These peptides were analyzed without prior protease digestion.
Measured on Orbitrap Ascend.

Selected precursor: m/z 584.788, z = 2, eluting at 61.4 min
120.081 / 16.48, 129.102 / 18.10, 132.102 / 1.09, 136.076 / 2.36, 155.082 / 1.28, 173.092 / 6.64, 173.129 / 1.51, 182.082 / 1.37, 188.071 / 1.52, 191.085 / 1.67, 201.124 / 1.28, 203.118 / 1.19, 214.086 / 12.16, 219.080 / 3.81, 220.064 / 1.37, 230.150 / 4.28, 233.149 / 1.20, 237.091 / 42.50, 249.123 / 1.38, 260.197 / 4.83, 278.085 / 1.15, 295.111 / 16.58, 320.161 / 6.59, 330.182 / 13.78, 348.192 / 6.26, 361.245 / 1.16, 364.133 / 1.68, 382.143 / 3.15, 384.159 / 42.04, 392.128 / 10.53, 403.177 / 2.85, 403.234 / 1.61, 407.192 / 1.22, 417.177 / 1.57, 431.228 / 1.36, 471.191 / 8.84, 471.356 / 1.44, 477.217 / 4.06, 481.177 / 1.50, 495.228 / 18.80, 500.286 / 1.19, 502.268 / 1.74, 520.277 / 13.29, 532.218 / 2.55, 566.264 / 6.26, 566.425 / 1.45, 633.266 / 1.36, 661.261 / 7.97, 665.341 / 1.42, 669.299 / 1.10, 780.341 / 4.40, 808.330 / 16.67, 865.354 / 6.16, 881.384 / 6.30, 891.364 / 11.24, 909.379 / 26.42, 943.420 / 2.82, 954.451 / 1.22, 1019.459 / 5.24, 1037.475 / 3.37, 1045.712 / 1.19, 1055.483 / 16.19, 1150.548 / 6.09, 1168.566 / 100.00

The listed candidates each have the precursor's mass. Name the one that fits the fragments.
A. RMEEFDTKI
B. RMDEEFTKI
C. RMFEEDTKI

RMDEEFTKI, listed as B.

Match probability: 0.99
Annotated peaks: 132.102 -> y1; 260.197 -> y2; 361.245 -> y3; 403.177 -> b3; 532.218 -> b4; 661.261 -> b5; 808.330 -> b6; 909.379 -> b7; 1037.475 -> b8; 891.364 -> b7-H2O; 1019.459 -> b8-H2O; 633.266 -> a5; 881.384 -> a7; 1168.566 -> p; 120.081 -> immonium F